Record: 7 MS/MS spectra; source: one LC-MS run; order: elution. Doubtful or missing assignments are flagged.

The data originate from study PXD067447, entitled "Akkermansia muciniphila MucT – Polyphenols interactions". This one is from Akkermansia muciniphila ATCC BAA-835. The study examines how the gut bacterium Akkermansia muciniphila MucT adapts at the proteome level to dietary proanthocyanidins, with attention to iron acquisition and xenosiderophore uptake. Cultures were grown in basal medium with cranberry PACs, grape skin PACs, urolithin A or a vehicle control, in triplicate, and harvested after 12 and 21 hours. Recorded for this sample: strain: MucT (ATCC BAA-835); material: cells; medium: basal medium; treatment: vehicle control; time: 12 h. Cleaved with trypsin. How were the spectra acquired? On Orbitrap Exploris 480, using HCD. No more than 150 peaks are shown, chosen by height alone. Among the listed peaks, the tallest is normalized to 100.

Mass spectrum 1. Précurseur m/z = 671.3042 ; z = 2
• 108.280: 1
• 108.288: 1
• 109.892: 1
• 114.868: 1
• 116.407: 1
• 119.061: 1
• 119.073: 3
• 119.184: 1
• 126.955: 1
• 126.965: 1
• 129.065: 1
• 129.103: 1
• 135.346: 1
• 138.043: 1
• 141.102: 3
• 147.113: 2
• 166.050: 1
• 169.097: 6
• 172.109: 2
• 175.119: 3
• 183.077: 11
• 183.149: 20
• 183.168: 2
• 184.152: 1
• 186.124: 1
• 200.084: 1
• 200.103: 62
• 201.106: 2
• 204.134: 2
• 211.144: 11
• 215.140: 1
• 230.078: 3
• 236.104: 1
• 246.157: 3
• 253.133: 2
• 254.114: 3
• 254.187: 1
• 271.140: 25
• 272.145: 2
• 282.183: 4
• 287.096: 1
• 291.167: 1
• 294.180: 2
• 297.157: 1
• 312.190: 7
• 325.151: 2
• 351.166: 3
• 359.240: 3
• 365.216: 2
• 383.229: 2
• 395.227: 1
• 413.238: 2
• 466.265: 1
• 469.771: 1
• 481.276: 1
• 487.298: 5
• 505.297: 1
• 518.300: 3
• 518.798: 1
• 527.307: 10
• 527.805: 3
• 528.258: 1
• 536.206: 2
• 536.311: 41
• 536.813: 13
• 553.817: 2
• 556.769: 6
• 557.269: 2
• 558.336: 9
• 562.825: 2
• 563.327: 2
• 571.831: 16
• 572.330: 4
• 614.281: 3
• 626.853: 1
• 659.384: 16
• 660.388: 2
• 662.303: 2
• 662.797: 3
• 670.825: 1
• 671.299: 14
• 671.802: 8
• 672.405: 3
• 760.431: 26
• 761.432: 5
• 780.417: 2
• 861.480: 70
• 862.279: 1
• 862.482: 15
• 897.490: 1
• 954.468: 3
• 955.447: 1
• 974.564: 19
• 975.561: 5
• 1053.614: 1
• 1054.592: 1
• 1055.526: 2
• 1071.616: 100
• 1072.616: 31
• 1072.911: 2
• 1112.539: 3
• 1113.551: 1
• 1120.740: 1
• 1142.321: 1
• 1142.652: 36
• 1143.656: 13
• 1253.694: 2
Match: NDGTC[Propionamide]FRWSGK (confidence 40%)
Peak annotations: 129.103 y1-H2O, 147.113 y1, 186.124 y2-H2O, 204.134 y2, 230.078 b2, 287.096 b3, 291.167 y3, 528.258 y8^2, 556.769 y9^2, 557.269 y9^2 iso1, 614.281 y10^2, 662.303 precursor-H2O^2, 662.797 precursor-NH3^2, 780.417 y6, 954.468 y7, 1055.526 y8, 1112.539 y9, 1113.551 y9 iso1

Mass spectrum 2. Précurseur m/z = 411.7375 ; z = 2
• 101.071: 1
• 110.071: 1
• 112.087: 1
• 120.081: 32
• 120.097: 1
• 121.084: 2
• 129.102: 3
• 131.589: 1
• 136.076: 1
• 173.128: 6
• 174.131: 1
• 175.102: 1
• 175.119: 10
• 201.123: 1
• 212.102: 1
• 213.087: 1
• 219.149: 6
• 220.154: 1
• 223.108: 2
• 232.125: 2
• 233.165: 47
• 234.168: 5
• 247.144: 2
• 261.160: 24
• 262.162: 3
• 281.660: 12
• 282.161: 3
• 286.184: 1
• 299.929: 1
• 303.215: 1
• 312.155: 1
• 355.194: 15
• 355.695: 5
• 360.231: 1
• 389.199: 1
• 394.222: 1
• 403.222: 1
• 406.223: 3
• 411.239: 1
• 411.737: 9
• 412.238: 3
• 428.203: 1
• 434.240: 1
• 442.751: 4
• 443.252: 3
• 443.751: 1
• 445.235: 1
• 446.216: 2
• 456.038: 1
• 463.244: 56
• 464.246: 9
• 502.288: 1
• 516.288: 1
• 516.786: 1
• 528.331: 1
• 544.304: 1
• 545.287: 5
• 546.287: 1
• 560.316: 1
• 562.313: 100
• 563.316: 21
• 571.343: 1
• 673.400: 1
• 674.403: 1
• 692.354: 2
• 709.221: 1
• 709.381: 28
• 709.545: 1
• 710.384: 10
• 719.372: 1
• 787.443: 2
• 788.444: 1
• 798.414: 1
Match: LFVGCKR (confidence 99%)
Peak annotations: 112.087 imm. R-NH3, 120.081 imm. F, 121.084 imm. F iso1, 175.119 y1, 219.149 internal FV-CO, 220.154 internal FV-CO iso1, 232.125 y4^2, 233.165 a2, 234.168 a2 iso1, 247.144 internal FV, 261.160 b2, 262.162 b2 iso1, 281.660 y5^2, 282.161 y5^2 iso1, 286.184 y2-NH3, 303.215 y2, 355.194 y6^2, 355.695 y6^2 iso1, 360.231 b3, 389.199 y3-NH3, 403.222 precursor-NH3^2, 406.223 y3, 411.737 precursor^2, 412.238 precursor^2 iso1, 445.235 y4-H2O, 446.216 y4-NH3, 463.244 y4, 464.246 y4 iso1, 545.287 y5-NH3, 546.287 y5-NH3 iso1, 562.313 y5, 563.316 y5 iso1, 692.354 y6-NH3, 709.381 y6, 710.384 y6 iso1

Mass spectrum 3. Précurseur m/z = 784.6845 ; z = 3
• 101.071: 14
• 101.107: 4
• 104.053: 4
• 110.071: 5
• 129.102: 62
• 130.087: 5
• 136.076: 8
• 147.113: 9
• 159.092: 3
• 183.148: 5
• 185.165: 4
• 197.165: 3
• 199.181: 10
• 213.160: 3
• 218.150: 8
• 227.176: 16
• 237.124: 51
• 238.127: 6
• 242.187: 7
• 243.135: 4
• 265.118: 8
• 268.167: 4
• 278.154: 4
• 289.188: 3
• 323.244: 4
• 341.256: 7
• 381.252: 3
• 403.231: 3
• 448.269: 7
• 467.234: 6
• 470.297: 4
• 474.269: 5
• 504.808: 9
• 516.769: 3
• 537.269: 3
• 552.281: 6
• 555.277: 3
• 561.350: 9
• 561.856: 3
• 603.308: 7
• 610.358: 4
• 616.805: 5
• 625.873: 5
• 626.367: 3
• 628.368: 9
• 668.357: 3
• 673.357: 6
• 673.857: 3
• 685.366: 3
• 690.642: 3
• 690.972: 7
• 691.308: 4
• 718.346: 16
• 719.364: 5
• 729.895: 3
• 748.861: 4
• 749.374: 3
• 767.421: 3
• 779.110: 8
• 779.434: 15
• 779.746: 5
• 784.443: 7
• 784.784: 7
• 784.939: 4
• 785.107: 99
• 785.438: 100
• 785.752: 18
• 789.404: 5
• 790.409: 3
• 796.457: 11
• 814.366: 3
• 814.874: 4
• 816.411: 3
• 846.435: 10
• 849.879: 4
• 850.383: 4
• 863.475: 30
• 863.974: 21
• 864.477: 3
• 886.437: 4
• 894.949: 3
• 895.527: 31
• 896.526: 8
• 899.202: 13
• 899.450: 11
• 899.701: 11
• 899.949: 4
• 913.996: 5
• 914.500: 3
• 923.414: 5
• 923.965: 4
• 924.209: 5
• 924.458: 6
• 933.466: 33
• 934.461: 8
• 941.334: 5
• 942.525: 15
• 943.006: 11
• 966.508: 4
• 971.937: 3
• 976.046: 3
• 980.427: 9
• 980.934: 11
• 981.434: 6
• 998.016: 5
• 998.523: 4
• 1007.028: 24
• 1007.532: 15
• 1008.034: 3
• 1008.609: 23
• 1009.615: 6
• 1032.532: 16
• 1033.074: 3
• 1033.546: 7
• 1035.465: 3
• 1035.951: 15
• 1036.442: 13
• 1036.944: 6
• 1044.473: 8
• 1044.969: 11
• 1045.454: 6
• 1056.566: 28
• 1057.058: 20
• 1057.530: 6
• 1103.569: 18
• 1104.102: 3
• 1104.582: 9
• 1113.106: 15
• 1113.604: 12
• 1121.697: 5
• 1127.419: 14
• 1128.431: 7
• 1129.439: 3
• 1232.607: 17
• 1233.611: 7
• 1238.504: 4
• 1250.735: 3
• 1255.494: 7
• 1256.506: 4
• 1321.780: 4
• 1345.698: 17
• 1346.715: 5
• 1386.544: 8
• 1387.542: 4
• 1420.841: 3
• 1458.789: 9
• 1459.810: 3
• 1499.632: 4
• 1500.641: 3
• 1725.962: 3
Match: TYQNFAKLMQWCDDCT[Dehydrated]KM[Oxidation]K (confidence 45%); else TYQNFAKLMQWCD[Dehydrated]DCTKM[Oxidation]K (confidence 10%); else TYQNFAKLMQWCDD[Dehydrated]CTKM[Oxidation]K (confidence 10%)
Peak annotations for the leading candidate: 101.071 imm. Q, 101.107 imm. K, 104.053 imm. M, 129.102 y1-H2O, 130.087 y1-NH3, 136.076 imm. Y, 147.113 y1, 159.092 imm. W, 237.124 a2, 238.127 a2 iso1, 265.118 b2, 748.861 b12-H2O^2, 814.366 y13^2, 814.874 y13^2 iso1, 849.879 y14^2, 850.383 y14^2 iso1, 923.414 y15^2, 941.334 y8, 966.508 b8, 971.937 y16-NH3^2, 980.427 y16^2, 980.934 y16^2 iso1, 981.434 y16^2 iso2, 1035.465 y17-H2O^2, 1035.951 y17-NH3^2, 1044.473 y17^2, 1044.969 y17^2 iso1, 1127.419 y9, 1128.431 y9 iso1, 1129.439 y9 iso2, 1255.494 y10, 1256.506 y10 iso1, 1386.544 y11, 1387.542 y11 iso1, 1499.632 y12, 1500.641 y12 iso1

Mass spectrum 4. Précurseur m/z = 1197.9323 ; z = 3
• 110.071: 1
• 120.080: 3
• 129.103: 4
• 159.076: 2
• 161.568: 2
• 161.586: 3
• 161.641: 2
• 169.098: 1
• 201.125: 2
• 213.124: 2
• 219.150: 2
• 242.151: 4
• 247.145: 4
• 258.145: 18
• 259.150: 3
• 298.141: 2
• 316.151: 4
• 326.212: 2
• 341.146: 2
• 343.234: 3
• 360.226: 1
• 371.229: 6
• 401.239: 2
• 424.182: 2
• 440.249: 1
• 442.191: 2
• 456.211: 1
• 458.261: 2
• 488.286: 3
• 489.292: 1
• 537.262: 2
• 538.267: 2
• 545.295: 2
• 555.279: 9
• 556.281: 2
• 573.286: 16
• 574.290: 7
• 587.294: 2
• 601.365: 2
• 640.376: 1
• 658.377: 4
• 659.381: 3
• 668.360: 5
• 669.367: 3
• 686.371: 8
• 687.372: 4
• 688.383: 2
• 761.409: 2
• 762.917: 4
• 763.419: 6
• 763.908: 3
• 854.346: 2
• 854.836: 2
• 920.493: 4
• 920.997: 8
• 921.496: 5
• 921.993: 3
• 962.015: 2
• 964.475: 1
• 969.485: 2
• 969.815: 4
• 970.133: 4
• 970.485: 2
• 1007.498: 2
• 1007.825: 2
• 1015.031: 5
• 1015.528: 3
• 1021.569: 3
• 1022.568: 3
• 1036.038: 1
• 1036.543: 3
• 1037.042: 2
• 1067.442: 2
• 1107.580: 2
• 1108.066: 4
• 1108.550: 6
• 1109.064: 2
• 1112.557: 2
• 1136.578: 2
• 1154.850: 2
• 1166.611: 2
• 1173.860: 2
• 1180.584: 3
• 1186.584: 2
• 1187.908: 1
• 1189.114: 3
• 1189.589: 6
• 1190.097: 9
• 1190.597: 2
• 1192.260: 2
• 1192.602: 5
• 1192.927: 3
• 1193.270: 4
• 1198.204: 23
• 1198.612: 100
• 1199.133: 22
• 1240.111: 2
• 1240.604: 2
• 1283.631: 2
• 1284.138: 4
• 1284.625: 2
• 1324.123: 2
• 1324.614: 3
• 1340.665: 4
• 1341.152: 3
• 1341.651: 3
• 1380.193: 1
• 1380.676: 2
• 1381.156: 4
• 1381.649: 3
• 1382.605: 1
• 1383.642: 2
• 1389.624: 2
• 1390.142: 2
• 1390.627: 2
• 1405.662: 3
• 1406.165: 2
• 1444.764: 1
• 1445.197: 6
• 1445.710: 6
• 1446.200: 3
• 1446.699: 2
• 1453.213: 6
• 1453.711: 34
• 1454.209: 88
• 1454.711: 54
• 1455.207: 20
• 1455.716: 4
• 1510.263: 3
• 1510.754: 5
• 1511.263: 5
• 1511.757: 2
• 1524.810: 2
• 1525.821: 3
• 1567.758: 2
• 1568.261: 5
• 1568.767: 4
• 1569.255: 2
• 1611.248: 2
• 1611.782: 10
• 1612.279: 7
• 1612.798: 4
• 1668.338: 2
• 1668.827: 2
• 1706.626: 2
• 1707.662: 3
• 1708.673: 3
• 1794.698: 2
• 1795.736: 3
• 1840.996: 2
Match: TGVLSDIPENSTYWGMPAFPYKDATRQ[Deamidated]YAALK (confidence 70%)
Peak annotations: 120.080 imm. F, 129.103 y1-H2O, 159.076 b2, 258.145 b3, 259.150 b3 iso1, 298.141 internal LSD-H2O, 316.151 internal LSD, 341.146 internal PEN, 343.234 a4, 371.229 b4, 440.249 b5-H2O, 458.261 b5, 545.295 a6, 555.279 b6-H2O, 556.281 b6-H2O iso1, 573.286 b6, 574.290 b6 iso1, 658.377 a7, 659.381 a7 iso1, 668.360 b7-H2O, 669.367 b7-H2O iso1, 686.371 b7, 687.372 b7 iso1, 763.419 y13^2, 920.997 y16^2, 921.496 y16^2 iso1, 921.993 y16^2 iso2, 1015.031 y18^2, 1015.528 y18^2 iso1, 1022.568 y9, 1108.066 y19^2, 1180.584 y20-H2O^2, 1189.589 y20^2, 1190.097 y20^2 iso1, 1190.597 y20^2 iso2, 1192.260 precursor-NH3^3, 1192.602 precursor-NH3^3 iso1, 1192.927 precursor-NH3^3 iso2, 1193.270 precursor-NH3^3 iso3, 1240.111 y21^2, 1240.604 y21^2 iso1, 1283.631 y22^2, 1284.138 y22^2 iso1, 1340.665 y23^2, 1445.197 y25-NH3^2, 1445.710 y25-NH3^2 iso1, 1446.200 y25-NH3^2 iso2, 1446.699 y25-NH3^2 iso3, 1453.711 y25^2, 1454.209 y25^2 iso1, 1454.711 y25^2 iso2, 1455.207 y25^2 iso3, 1510.263 y26^2, 1510.754 y26^2 iso1, 1511.263 y26^2 iso2, 1511.757 y26^2 iso3, 1525.821 y13, 1567.758 y27^2, 1568.261 y27^2 iso1, 1568.767 y27^2 iso2, 1569.255 y27^2 iso3, 1611.248 y28^2, 1840.996 y16

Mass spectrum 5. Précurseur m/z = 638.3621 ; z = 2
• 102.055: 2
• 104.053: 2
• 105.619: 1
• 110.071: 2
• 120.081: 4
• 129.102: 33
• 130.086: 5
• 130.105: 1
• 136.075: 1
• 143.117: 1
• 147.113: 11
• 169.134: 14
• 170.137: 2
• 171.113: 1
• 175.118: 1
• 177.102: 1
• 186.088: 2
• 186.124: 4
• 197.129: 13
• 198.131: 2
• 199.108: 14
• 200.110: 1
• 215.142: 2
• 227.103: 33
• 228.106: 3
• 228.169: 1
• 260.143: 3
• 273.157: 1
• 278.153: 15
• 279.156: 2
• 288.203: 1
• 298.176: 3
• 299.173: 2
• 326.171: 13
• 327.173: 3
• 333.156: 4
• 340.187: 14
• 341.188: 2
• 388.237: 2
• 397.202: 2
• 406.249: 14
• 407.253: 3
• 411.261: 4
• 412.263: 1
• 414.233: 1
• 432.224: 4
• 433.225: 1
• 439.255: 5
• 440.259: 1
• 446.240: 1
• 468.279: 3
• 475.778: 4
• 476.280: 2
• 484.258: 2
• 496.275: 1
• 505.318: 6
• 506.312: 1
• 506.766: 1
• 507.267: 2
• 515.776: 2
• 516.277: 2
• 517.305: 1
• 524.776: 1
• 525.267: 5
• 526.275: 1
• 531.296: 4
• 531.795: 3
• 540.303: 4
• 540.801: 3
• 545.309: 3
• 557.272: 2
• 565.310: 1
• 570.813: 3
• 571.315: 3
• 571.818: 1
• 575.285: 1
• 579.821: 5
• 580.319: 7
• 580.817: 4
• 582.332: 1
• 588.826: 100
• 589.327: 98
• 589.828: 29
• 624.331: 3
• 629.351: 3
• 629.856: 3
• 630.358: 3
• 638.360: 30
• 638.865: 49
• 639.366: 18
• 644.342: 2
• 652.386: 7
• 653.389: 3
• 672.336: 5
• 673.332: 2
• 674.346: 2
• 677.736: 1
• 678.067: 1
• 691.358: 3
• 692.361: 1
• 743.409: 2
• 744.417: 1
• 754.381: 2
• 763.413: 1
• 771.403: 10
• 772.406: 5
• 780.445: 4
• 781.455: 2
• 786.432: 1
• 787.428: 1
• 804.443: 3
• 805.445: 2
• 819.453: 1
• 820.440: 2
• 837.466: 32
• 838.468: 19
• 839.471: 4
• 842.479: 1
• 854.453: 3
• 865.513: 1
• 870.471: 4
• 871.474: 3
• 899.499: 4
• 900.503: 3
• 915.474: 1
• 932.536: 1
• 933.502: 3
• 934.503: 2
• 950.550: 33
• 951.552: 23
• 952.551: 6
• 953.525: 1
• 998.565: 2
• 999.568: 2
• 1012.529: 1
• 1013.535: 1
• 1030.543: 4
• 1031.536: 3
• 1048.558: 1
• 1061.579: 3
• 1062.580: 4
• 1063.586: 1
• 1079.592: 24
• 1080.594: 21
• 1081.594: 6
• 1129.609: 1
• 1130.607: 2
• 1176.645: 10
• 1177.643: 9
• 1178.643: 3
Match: VPELGQFVKMK (confidence 99%)
Peak annotations: 102.055 imm. E, 104.053 imm. M, 120.081 imm. F, 129.102 y1-H2O, 130.086 y1-NH3, 130.105 y1-H2O iso1, 143.117 internal LG-CO, 147.113 y1, 169.134 a2, 170.137 a2 iso1, 171.113 internal LG, 186.088 internal GQ, 197.129 b2, 198.131 b2 iso1, 199.108 internal PE-CO, 200.110 internal PE-CO iso1, 227.103 internal PE, 228.106 internal PE iso1, 228.169 internal VK, 260.143 y2-H2O, 278.153 y2, 279.156 y2 iso1, 298.176 a3, 299.173 internal LGQ, 326.171 b3, 327.173 b3 iso1, 333.156 internal GQF, 340.187 internal PEL, 341.188 internal PEL iso1, 388.237 y3-H2O, 406.249 y3, 407.253 y3 iso1, 411.261 a4, 412.263 a4 iso1, 432.224 internal GQFV, 433.225 internal GQFV iso1, 439.255 b4, 440.259 b4 iso1, 446.240 internal LGQF, 468.279 a5, 475.778 y8^2, 476.280 y8^2 iso1, 496.275 b5, 505.318 y4, 525.267 internal PELGQ, 526.275 internal PELGQ iso1, 531.296 y9-H2O^2, 531.795 y9-H2O^2 iso1, 540.303 y9^2, 540.801 y9^2 iso1, 565.310 b10^2, 579.821 y10-H2O^2, 580.319 y10-H2O^2 iso1, 580.817 y10-H2O^2 iso2, 588.826 y10^2, 589.327 y10^2 iso1, 589.828 y10^2 iso2, 624.331 b6, 629.351 precursor-H2O^2, 629.856 precursor-H2O^2 iso1, 630.358 precursor-H2O^2 iso2, 638.360 precursor^2, 652.386 y5, 653.389 y5 iso1, 672.336 internal PELGQF, 743.409 a7, 744.417 a7 iso1, 754.381 b7-NH3, 763.413 y6-NH3, 771.403 b7, 772.406 b7 iso1, 780.445 y6, 781.455 y6 iso1, 820.440 y7-NH3, 837.466 y7, 838.468 y7 iso1, 839.471 y7 iso2, 842.479 a8, 870.471 b8, 871.474 b8 iso1, 950.550 y8, 951.552 y8 iso1, 952.551 y8 iso2, 998.565 b9, 999.568 b9 iso1, 1061.579 y9-H2O, 1062.580 y9-H2O iso1, 1063.586 y9-H2O iso2, 1079.592 y9, 1080.594 y9 iso1, 1081.594 y9 iso2, 1129.609 b10, 1130.607 b10 iso1, 1176.645 y10, 1177.643 y10 iso1, 1178.643 y10 iso2

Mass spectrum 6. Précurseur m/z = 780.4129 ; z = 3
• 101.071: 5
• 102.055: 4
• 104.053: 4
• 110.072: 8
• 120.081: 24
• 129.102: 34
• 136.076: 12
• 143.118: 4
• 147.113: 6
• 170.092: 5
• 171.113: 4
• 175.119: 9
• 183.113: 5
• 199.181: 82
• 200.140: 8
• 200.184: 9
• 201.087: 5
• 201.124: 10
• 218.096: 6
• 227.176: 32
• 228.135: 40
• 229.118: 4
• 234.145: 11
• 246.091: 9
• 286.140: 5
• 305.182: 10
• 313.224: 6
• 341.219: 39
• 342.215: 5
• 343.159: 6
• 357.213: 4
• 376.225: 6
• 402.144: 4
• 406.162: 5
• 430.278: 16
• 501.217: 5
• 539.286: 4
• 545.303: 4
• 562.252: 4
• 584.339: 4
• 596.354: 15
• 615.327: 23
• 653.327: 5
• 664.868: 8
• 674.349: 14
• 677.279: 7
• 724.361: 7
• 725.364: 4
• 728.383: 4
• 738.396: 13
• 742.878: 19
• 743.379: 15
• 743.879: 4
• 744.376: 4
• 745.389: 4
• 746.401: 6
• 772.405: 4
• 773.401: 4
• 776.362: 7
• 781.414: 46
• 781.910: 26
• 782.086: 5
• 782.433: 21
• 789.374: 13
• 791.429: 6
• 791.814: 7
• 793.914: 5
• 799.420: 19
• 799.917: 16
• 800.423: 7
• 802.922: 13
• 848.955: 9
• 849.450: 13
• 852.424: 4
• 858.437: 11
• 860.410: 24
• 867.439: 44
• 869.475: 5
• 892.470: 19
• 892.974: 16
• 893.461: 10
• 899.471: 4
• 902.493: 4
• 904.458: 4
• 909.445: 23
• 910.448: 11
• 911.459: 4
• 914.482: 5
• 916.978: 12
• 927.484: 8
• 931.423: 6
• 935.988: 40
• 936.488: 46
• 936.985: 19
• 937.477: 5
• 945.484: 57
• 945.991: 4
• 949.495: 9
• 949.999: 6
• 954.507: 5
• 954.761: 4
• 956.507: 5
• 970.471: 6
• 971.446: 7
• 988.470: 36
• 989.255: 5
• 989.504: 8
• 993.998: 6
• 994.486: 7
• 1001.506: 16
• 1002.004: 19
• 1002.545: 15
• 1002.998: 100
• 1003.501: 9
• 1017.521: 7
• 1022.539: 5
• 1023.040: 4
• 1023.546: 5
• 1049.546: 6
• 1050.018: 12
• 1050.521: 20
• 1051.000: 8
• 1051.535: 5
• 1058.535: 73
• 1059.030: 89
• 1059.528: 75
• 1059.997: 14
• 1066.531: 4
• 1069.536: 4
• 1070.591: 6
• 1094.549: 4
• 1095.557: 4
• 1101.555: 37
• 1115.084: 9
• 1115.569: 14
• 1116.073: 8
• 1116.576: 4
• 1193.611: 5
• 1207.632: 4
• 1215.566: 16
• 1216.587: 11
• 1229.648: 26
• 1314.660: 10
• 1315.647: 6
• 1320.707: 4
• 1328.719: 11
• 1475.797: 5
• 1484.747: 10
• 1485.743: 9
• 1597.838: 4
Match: IINM[Oxidation]SSVIGLVGN[Deamidated]IGQANYAASK picked at isotope +2 (confidence 60%); else IIN[Deamidated]M[Oxidation]SSVIGLVGNIGQANYAASK picked at isotope +2 (confidence 15%); else IINM[Oxidation]SSVIGLVGNIGQANYAASK picked at isotope +3 (confidence 15%)
Peak annotations for the leading candidate: 101.071 imm. Q, 104.053 imm. M, 129.102 y1-H2O, 136.076 imm. Y, 147.113 y1, 199.181 a2, 200.184 a2 iso1, 227.176 b2, 234.145 y2, 305.182 y3, 313.224 a3, 341.219 b3, 539.286 y5, 653.327 y6, 724.361 y7, 725.364 y7 iso1, 852.424 y8, 909.445 y9, 910.448 y9 iso1, 911.459 y9 iso2, 916.978 y19-NH3^2

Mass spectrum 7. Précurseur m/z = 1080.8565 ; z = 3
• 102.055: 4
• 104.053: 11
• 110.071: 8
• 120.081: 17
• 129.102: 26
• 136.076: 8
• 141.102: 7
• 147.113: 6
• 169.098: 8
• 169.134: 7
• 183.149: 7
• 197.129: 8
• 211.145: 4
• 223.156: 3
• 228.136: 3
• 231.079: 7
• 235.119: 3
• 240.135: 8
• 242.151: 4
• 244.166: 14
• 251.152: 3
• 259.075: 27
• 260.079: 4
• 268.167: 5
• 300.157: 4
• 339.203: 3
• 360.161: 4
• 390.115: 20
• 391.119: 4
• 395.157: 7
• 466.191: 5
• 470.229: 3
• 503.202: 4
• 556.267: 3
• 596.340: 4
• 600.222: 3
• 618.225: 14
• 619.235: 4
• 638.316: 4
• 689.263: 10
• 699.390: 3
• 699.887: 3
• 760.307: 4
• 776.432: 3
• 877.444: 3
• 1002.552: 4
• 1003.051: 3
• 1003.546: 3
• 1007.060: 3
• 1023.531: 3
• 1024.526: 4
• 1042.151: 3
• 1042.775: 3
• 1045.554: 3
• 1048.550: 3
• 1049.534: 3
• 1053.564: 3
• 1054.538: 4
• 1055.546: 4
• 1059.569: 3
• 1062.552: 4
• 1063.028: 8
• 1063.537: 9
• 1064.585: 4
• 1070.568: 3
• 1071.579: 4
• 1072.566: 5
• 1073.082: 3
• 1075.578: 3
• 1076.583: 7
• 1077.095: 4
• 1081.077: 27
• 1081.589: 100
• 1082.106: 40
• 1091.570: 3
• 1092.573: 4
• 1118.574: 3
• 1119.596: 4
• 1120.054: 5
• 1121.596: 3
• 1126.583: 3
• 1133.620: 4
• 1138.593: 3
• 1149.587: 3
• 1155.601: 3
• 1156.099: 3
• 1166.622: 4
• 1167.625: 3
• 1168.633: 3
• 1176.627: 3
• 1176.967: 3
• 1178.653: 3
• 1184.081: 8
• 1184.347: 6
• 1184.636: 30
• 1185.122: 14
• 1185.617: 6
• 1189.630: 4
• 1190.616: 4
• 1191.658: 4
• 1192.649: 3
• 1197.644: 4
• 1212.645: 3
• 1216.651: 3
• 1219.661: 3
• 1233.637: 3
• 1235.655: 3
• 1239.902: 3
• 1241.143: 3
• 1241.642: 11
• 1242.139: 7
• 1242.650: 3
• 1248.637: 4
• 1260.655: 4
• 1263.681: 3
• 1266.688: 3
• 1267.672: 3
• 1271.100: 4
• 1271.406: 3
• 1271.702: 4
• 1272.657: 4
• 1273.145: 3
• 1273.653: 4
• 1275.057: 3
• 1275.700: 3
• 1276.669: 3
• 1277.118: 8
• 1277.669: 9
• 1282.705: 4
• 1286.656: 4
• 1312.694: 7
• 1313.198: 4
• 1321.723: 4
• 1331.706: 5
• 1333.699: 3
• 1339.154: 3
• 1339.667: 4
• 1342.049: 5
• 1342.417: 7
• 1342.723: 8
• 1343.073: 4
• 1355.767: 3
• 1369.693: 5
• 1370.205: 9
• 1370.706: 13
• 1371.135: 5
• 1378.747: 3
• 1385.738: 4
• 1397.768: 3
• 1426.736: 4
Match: [Delta:H(2)C(2)]-CEMLDAANPETIDLVSKVFDEYMLKDPK (confidence 40%)
Peak annotations: 102.055 imm. E, 104.053 imm. M, 120.081 imm. F, 129.102 y1-H2O, 136.076 imm. Y, 147.113 y1, 231.079 a2, 244.166 y2, 259.075 b2, 260.079 b2 iso1, 300.157 internal LDA, 360.161 internal MLD, 390.115 b3, 391.119 b3 iso1, 503.202 b4, 556.267 internal PETID, 600.222 b5-H2O, 618.225 b5, 689.263 b6, 760.307 b7, 877.444 y7-NH3, 1023.531 y8, 1024.526 y8 iso1, 1062.552 y18-NH3^2, 1126.583 y19-H2O^2, 1241.143 y21^2, 1267.672 y22-H2O^2, 1276.669 y22^2, 1369.693 y24^2, 1370.205 y24^2 iso1, 1370.706 y24^2 iso2